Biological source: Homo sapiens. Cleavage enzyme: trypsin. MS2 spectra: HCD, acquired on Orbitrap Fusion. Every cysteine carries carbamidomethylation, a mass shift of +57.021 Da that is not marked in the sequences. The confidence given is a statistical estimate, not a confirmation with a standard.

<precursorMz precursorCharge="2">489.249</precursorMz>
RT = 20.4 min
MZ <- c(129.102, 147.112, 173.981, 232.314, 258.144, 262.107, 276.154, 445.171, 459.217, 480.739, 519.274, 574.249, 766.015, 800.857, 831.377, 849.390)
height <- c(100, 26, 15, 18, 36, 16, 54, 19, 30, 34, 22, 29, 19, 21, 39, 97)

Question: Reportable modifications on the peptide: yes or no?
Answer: Modifications to report: none.

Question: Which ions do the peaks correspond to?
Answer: 147.112 y1 +K | 276.154 y2 +E | 519.274 y4 +KD | 849.390 y7 +TND | 459.217 b4 | 831.377 b7 +KDE | 129.102 y1-H2O | 258.144 y2-H2O

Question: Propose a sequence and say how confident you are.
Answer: KTNDKDEK 99%

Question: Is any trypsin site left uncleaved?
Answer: 2 skipped, after K1 and K5.

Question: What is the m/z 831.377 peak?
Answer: The signal at m/z 831.377 corresponds to b7, namely the first 7 residues (KTNDKDE), charge 1+.

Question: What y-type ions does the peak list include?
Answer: y1, y2, y4 and y7.

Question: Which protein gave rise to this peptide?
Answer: Serrate RNA effector molecule homolog (SRRT, Q9BXP5), residues 301 to 308.